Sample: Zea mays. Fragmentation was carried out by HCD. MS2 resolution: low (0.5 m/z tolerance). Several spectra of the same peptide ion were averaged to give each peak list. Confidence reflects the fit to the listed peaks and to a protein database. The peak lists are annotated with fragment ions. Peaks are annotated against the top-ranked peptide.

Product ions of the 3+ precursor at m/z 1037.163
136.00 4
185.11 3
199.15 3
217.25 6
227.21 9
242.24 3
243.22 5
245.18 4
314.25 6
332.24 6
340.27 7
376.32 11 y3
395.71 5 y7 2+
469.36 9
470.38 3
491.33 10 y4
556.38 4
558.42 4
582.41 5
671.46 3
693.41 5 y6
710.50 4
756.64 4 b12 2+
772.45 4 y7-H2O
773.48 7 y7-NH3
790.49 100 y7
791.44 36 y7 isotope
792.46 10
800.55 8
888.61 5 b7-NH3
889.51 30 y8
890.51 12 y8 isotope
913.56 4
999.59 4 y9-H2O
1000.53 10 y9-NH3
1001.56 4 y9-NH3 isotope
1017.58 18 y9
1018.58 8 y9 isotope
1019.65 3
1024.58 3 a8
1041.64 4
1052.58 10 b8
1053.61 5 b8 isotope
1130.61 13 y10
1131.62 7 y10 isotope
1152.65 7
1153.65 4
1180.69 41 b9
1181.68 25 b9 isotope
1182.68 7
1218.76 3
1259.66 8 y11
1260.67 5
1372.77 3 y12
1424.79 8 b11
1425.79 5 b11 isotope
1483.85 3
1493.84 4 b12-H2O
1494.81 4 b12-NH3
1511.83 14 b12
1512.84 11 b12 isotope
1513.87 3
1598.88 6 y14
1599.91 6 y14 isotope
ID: YEDIDRLFQPFSPELELQVPSDDSNR, almost certain, 99%
Mods: none
Elemental formula: C137H205N35O48
Theoretical neutral mass: 3108.4676 Da
Intensity explained: 75%
Bond coverage: 13 of 25